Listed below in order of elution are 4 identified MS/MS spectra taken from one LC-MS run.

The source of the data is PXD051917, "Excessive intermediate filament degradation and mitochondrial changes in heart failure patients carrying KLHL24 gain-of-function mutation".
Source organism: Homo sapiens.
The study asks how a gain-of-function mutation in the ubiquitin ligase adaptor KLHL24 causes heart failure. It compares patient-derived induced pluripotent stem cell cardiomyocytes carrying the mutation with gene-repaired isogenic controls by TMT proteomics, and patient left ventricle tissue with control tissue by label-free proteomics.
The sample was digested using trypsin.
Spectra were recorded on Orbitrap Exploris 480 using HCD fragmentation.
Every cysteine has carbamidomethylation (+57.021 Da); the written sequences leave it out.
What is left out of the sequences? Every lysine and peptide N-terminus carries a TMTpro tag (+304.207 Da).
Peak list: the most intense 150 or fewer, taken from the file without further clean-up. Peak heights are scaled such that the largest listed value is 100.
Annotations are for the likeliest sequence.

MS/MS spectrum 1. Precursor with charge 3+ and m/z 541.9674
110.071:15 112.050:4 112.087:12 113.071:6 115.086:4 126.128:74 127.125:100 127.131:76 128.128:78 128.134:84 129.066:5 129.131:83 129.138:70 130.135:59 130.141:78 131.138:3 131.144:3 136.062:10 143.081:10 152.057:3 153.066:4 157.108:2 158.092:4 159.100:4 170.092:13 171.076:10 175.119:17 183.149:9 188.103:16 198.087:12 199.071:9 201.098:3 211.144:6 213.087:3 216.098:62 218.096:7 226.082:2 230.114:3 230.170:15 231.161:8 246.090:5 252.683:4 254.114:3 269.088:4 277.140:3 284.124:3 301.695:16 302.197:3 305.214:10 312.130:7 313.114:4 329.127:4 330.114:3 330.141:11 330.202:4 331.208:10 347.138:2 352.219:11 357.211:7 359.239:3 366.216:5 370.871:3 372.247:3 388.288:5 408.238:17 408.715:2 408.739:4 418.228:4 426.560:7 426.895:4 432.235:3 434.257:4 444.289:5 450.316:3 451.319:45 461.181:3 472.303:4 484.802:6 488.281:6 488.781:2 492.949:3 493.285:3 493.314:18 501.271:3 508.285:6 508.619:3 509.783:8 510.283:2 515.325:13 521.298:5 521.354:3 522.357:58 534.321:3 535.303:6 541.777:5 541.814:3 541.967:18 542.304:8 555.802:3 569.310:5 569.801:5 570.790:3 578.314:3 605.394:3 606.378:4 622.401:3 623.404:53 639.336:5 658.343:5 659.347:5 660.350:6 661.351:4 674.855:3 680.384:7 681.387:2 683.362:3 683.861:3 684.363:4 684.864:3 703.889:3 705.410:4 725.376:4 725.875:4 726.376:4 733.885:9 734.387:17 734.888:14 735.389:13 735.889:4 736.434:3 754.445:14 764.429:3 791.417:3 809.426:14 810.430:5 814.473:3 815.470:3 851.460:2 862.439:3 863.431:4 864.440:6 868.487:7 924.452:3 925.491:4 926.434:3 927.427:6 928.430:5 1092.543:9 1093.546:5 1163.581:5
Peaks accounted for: y3 at 330.202 | y6 at 680.384 | y7 at 809.426 | y8 at 924.452 | y10 at 1092.543 | y11 at 1163.581 | b1++ at 231.161 | b5 at 815.470 | b5++ at 408.238 | b7++ at 501.271 | b8++ at 569.801 | y7-H2O at 791.417 | b2-NH3 at 515.325 | b9-NH3++ at 639.336 | precursor+++ at 541.967 | Imm-H at 110.071 | Imm-R-NH3 at 112.087 | cleaved tag at 305.214 | reporter at 126.128 | reporter at 127.125 | reporter at 127.131 | reporter at 128.128 | reporter at 128.134 | reporter at 129.131 | reporter at 129.138 | reporter at 130.135 | reporter at 130.141 | reporter at 131.138 | reporter at 131.144 | b5++ isotope at 408.739 | precursor+++ isotope at 542.304 | y6 isotope at 681.387 | y7 isotope at 810.430 | y10 isotope at 1093.546
Peptide candidates: {"RAPADEGHRPLT": 0.90}

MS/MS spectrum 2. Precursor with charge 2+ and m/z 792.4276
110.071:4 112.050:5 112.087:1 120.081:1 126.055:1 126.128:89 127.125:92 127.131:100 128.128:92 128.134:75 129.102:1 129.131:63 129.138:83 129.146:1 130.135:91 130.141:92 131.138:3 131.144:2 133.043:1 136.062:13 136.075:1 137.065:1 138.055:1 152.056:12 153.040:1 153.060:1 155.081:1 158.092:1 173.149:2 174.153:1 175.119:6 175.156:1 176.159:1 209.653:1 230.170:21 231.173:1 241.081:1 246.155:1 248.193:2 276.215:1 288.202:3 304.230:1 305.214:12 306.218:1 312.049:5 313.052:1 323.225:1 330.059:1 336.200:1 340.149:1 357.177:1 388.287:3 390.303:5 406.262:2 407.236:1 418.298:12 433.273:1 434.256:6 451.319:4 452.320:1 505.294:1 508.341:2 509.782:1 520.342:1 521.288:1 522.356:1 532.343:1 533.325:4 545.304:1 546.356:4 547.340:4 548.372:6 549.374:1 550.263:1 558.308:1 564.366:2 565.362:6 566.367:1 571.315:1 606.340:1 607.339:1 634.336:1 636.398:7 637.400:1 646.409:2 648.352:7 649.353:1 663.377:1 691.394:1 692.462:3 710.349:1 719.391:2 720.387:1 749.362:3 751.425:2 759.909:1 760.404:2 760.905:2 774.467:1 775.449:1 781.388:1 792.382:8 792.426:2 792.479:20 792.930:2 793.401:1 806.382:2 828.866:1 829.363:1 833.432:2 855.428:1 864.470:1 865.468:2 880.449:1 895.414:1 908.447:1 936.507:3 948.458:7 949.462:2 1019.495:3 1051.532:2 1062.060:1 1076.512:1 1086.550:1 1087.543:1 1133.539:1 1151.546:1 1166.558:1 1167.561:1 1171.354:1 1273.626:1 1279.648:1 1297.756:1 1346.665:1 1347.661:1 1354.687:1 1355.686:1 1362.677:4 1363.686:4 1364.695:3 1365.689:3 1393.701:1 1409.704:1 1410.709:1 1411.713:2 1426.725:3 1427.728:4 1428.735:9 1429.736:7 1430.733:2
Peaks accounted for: y1 at 451.319 | y2 at 508.341 | y3 at 565.362 | y4 at 636.398 | y5 at 751.425 | y6 at 865.468 | y7 at 936.507 | y8 at 1051.532 | y9 at 1166.558 | b1 at 418.298 | b2 at 533.325 | b3 at 648.352 | b4 at 719.391 | b5 at 833.432 | b6 at 948.458 | b7 at 1019.495 | b8 at 1076.512 | b9 at 1133.539 | a1 at 390.303 | a4 at 691.394 | precursor++ at 792.426 | cleaved tag at 305.214 | reporter at 126.128 | reporter at 127.125 | reporter at 127.131 | reporter at 128.128 | reporter at 128.134 | reporter at 129.131 | reporter at 129.138 | reporter at 129.146 | reporter at 130.135 | reporter at 130.141 | reporter at 131.138 | reporter at 131.144 | cleaved tag isotope at 306.218 | y1 isotope at 452.320 | y3 isotope at 566.367 | y4 isotope at 637.400 | b3 isotope at 649.353 | precursor++ isotope at 792.930 | b6 isotope at 949.462 | y9 isotope at 1167.561
Peptide candidates: {"LDDANDAGGK": 0.99}

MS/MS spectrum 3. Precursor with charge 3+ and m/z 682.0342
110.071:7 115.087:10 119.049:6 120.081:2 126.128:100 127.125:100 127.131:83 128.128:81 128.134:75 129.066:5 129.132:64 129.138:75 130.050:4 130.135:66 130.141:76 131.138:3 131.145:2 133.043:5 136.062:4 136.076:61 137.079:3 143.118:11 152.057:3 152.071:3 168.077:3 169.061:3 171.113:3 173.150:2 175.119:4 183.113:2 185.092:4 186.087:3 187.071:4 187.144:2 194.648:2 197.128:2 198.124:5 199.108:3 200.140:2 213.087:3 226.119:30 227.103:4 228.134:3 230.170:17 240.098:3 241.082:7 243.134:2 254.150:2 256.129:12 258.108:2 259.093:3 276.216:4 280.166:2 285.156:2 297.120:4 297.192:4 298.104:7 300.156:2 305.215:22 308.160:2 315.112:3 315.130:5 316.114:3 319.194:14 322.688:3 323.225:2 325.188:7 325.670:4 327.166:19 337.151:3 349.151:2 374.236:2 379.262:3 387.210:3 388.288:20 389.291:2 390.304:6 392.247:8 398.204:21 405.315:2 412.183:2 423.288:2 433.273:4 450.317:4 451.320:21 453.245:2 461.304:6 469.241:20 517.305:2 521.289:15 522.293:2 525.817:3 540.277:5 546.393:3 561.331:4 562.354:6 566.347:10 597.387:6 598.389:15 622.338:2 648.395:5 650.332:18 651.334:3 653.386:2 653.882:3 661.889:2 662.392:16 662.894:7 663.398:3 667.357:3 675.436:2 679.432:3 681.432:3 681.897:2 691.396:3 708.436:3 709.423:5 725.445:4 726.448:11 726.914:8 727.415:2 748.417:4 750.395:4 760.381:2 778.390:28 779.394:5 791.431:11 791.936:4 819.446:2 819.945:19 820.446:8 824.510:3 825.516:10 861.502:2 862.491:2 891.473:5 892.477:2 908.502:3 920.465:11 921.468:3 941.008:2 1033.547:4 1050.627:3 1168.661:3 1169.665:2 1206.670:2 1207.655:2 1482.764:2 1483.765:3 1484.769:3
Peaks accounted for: y1 at 451.320 | y2 at 566.347 | y3 at 679.432 | y10 at 1483.765 | b1 at 433.273 | b2 at 561.331 | b5 at 920.465 | b6 at 1033.547 | Imm-C(cam) at 133.043 | cleaved tag at 305.215 | reporter at 126.128 | reporter at 127.125 | reporter at 127.131 | reporter at 128.128 | reporter at 128.134 | reporter at 129.132 | reporter at 129.138 | reporter at 130.135 | reporter at 130.141 | reporter at 131.138 | reporter at 131.145 | b5 isotope at 921.468 | y10 isotope at 1484.769
Peptide candidates: {"QQTEELCATIDK": 0.90}

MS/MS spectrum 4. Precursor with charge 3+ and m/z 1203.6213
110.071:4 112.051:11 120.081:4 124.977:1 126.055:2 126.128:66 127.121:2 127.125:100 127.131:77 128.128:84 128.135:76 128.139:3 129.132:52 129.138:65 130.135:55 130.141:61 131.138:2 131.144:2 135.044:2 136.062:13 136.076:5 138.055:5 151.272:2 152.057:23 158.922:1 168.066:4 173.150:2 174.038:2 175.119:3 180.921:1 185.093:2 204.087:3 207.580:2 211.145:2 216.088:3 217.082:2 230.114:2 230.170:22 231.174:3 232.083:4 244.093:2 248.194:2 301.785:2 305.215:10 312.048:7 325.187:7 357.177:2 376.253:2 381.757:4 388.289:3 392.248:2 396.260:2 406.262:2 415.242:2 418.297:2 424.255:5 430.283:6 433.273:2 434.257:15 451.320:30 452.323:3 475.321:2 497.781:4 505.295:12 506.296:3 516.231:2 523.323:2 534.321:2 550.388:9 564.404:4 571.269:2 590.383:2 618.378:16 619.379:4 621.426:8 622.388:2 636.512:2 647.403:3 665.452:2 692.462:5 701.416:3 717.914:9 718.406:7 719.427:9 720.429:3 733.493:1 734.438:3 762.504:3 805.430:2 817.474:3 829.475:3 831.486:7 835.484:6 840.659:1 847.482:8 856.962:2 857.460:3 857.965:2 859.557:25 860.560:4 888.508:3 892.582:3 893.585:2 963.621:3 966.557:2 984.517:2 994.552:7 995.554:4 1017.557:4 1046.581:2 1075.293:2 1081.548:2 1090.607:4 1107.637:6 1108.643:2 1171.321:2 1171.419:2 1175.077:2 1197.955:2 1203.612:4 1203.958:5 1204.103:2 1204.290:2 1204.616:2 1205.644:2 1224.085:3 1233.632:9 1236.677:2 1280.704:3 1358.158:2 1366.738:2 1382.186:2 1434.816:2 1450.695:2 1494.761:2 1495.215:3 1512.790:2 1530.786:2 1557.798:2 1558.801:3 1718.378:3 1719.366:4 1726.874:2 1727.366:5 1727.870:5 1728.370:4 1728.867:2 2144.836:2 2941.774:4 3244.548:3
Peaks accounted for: y1 at 451.320 | y2 at 550.388 | y3 at 621.426 | y4 at 692.462 | y6 at 892.582 | y7 at 963.621 | y11 at 1434.816 | y11++ at 717.914 | y13++ at 856.962 | b1 at 434.257 | b2 at 505.295 | b3 at 618.378 | b4 at 719.427 | b5 at 847.482 | b6 at 994.552 | b7 at 1107.637 | b8 at 1236.677 | b10 at 1494.761 | b4-H2O at 701.416 | b5-H2O at 829.475 | b7-NH3 at 1090.607 | b23-NH3++ at 1450.695 | a1 at 406.262 | a3 at 590.383 | a6 at 966.557 | precursor-NH3+++ at 1197.955 | precursor+++ at 1203.612 | Imm-F at 120.081 | Imm-Y at 136.076 | cleaved tag at 305.215 | reporter at 126.128 | reporter at 127.121 | reporter at 127.125 | reporter at 127.131 | reporter at 128.128 | reporter at 128.135 | reporter at 128.139 | reporter at 129.132 | reporter at 129.138 | reporter at 130.135 | reporter at 130.141 | reporter at 131.138 | reporter at 131.144 | y1 isotope at 452.323 | b2 isotope at 506.296 | b3 isotope at 619.379 | b4 isotope at 720.429 | y13++ isotope at 857.460 | y13++ 2nd isotope at 857.965 | y6 isotope at 893.585 | b6 isotope at 995.554 | b7 isotope at 1108.643
Peptide candidates: {"EALTQFIEEESLSDYDRDAEASLAAVK": 0.99}